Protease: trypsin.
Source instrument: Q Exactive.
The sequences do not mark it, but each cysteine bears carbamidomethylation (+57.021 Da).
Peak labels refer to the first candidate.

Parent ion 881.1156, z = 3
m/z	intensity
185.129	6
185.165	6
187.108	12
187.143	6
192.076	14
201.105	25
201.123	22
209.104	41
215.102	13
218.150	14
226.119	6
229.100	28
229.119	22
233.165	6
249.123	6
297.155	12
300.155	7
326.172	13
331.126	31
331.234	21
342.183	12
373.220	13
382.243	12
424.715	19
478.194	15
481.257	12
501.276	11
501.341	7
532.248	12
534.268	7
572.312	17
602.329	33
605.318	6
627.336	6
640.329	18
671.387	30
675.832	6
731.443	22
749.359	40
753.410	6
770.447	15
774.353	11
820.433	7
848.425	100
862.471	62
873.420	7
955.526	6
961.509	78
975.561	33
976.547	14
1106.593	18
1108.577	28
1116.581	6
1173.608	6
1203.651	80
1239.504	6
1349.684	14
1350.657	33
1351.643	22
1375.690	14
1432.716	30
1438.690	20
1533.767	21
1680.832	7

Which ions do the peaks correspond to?
185.129 [int(LA)], 201.105 [int(PM-CO)], 201.123 [y2-NH3], 209.104 [b2], 218.150 [y2], 229.100 [int(PM)], 229.119 [int(EV)], 249.123 [int(FT)], 300.155 [int(EAV)], 326.172 [int(PEV)], 331.126 [int(TGGD)], 331.234 [y3], 342.183 [int(PMI)], 424.715 [b8^2+], 481.257 [b9^2+], 501.341 [y5], 534.268 [b5], 602.329 [y11^2+], 605.318 [b11^2+], 640.329 [int(PEVTNV)], 749.359 [b7], 820.433 [a8], 848.425 [b8], 862.471 [y8], 961.509 [b9], 975.561 [y9], 1106.593 [y10], 1108.577 [b10], 1203.651 [y11], 1375.690 [y13], 1432.716 [y14], 1438.690 [b14], 1533.767 [y15], 1680.832 [y16]

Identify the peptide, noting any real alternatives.
AHPEVTNVLFTGGDPMIMTEAVLAK (prob. 0.99)

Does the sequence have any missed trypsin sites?
Missed sites: 0.